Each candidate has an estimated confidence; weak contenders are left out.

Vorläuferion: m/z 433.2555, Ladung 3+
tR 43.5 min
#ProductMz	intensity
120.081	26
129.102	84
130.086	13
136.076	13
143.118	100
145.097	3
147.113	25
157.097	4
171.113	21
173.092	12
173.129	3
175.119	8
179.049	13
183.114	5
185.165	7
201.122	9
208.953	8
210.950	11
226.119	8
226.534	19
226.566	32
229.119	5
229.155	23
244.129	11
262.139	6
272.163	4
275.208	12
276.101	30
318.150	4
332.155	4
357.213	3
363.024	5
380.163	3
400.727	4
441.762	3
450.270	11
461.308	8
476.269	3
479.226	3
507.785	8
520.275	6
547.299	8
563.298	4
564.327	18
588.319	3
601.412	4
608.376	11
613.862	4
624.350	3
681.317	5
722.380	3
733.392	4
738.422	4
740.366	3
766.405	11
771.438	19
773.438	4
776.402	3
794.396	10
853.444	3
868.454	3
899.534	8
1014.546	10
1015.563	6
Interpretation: AVLDKYFSVKK
Probability: 0.99
Monoisotopic mass: 1296.7442 Da
Protein's organism: Fervidobacterium changbaicum
What each peak is: 120.081 (immonium F); 129.102 (y1-18); 130.086 (y1-17); 136.076 (immonium Y); 143.118 (a2); 147.113 (y1); 171.113 (b2); 201.122 (internal LD-28); 229.119 (internal LD); 244.129 (internal DK); 275.208 (y2); 357.213 (internal LDK); 441.762 (y7-17^2); 450.270 (y7^2); 461.308 (y4); 507.785 (y8^2); 520.275 (internal LDKY); 564.327 (y9^2); 608.376 (y5); 613.862 (y10^2); 771.438 (y6); 899.534 (y7)

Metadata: Species of origin: Fervidobacterium changbaicum. Sample conditions: strain: CBS-1; genome: CP026721. Proteolytic enzyme: trypsin. Mass spectrometer used: Orbitrap Exploris 480.